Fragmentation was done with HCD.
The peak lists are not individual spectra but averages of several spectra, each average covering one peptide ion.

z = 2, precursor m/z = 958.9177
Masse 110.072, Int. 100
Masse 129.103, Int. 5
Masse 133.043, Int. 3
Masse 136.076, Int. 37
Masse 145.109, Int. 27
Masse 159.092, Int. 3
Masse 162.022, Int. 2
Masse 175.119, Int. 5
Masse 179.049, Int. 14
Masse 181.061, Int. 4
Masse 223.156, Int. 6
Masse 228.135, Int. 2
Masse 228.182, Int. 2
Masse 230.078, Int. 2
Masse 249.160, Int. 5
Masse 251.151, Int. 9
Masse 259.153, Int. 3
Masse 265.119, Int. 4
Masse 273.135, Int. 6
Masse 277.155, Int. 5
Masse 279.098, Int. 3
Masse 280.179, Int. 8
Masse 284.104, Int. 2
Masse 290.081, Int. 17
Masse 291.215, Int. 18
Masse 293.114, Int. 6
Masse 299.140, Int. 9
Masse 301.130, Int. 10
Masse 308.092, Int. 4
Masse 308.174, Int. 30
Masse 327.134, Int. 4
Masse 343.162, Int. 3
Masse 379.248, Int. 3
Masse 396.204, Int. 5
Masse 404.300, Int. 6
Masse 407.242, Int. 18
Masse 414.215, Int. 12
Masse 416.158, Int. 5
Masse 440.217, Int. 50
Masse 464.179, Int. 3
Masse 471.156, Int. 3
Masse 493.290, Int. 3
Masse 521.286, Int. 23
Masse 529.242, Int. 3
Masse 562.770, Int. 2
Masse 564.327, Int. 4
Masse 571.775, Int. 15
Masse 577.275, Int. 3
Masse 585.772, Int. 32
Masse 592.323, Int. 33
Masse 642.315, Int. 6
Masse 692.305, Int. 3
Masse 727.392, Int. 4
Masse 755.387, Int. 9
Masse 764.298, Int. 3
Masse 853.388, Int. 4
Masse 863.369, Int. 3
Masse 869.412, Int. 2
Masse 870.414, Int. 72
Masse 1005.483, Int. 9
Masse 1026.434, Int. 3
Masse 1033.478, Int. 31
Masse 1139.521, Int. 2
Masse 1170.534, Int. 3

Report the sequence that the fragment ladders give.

The neutral mass is 1915.821 Da for the 2+ precursor at m/z 958.9177.

y series from the C-terminal end, starting value H2O + H+ (19.018):
y ion 179.049: +160.031 = a mass that would fit C + G
y ion 308.092: +129.043 = E
y ion 471.156: +163.064 = Y
Difference between MH+ and the last y ion: 1445.67 = an unresolved gap

b ladder, starting at 1.007 for a proton, read from the N-terminus:
b1 308.174: +307.167 = Y with the terminal +144.10
b2 407.242: +99.068 = V
b3 521.286: +114.044 = N
b4 592.323: +71.037 = A
b5 755.387: +163.064 = Y
b6 870.414: +115.027 = D
b7 1033.478: +163.064 = Y
b8 1170.534: +137.056 = H

Between the cleavages of b 1170.534 and y 471.156, by the precursor mass: 276.15 = a mass that would fit L/I + Y

Reading, N- to C-terminus: [iTRAQ4plex]-YVNAYDYH[276.15 Da]YE[160.031 Da] (unresolved stretches are given as masses).

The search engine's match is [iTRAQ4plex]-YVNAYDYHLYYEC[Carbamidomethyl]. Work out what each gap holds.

276.15 = LY (calculated 276.147)
160.031 = C[Carbamidomethyl] (calculated 160.031)
The whole peptide comes to 1915.821 Da, against 1915.821 measured.

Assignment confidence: very strong, 99%
Annotated peaks: [(110.072, "H immonium"), (133.043, "C(cam) immonium"), (136.076, "Y immonium"), (145.109, "intact tag"), (179.049, "y1"), (223.156, "int. HL-CO"), (249.160, "int. LY-CO"), (251.151, "int. HL"), (265.119, "int. YE-CO"), (273.135, "int. YH-CO"), (277.155, "int. LY"), (279.098, "int. YD"), (280.179, "a1"), (290.081, "y2-H2O"), (293.114, "int. YE"), (299.140, "int. YY-CO"), (301.130, "int. YH"), (308.092, "y2"), (308.174, "b1"), (327.134, "int. YY"), (379.248, "a2"), (407.242, "b2"), (414.215, "int. YHL"), (416.158, "int. DYH"), (440.217, "int. LYY"), (464.179, "int. NAYD"), (471.156, "y3"), (493.290, "a3"), (521.286, "b3"), (529.242, "int. DYHL"), (564.327, "a4"), (577.275, "int. YHLY"), (585.772, "b8++"), (592.323, "b4"), (642.315, "b9++"), (727.392, "a5"), (755.387, "b5"), (853.388, "b6-NH3"), (870.414, "b6"), (1005.483, "a7"), (1033.478, "b7"), (1170.534, "b8")]